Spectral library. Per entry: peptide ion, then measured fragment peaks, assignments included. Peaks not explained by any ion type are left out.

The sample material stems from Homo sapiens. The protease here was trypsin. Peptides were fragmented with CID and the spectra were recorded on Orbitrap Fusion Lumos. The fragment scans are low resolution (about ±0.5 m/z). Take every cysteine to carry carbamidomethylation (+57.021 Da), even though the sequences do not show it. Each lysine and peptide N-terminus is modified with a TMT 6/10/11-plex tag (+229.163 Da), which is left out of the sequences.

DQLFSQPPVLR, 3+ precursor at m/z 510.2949
291.3 <288> "y5(2+)"
345.2 <16> "b1"
367.2 <389> "b4(2+)"
398.8 <108> "y7(2+)"
401.8 <124> "b5-H2O(2+)"
410.7 <295> "b5(2+)"
465.8 <267> "b6-H2O(2+)"
472.3 <39> "y8(2+)"
474.9 <156> "b6(2+)"
484.4 <92> "y4"
504.3 <154> "precursor-H2O(3+)"
523.3 <25> "b7(2+)"
581.4 <999> "y5"
582.4 <102> "y5 isotope"
586.4 <297> "b3"
587.4 <25> "b3 isotope"
709.5 <58> "y6"
733.5 <347> "b4"
734.4 <40> "b4 isotope"
779.4 <24> "y7-NH3"
796.5 <91> "y7"
820.5 <30> "b5"
948.5 <121> "b6"
949.5 <22> "b6 isotope"
Posterior probability: 0.99

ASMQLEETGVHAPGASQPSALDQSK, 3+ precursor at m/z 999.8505
591.4 <173> "y3"
647.3 <49> "b4"
706.8 <626> "b11(2+)"
742.5 <665> "b12(2+)"
758.0 <298> "y13(2+)"
760.4 <63> "b5"
793.6 <116> "y14(2+)"
819.5 <95> "y5"
855.1 <132> "b15(2+)"
862.0 <139> "y15(2+)"
889.5 <142> "b6"
898.5 <76> "b16(2+)"
940.0 <59> "y17(2+)"
953.5 <130> "b17-H2O(2+)"
962.5 <327> "b17(2+)"
1018.5 <91> "b7"
1074.6 <628> "y8"
1075.6 <96> "y8 isotope"
1176.6 <162> "b9"
1204.1 <284> "b22(2+)"
1247.6 <62> "a10"
1275.6 <454> "b10"
1276.7 <56> "b10 isotope"
1289.7 <145> "y10"
1412.7 <205> "b11"
1483.7 <264> "b12"
1497.8 <51> "y13-NH3"
1514.8 <999> "y13"
1515.8 <200> "y13 isotope"
1585.8 <152> "y14"
Posterior probability: 0.99

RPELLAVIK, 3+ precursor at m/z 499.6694
306.7 <285> "b3(2+)"
363.2 <135> "b4(2+)"
376.3 <719> "y1"
411.3 <82> "b5-NH3(2+) or b5-H2O(2+)"
419.9 <458> "b5(2+)"
455.3 <999> "a2 or b6(2+)"
489.4 <857> "y2"
493.7 <66> "precursor-H2O(3+)"
505.0 <213> "b7(2+)"
561.5 <237> "b8(2+)"
588.4 <402> "y3"
595.4 <97> "b3-NH3"
659.5 <323> "y4"
708.5 <166> "b4-NH3"
772.6 <98> "y5"
838.6 <82> "b5"
885.6 <70> "y6"
892.6 <72> "b6-NH3"
909.6 <182> "b6"
1008.7 <101> "b7"
Posterior probability: 0.99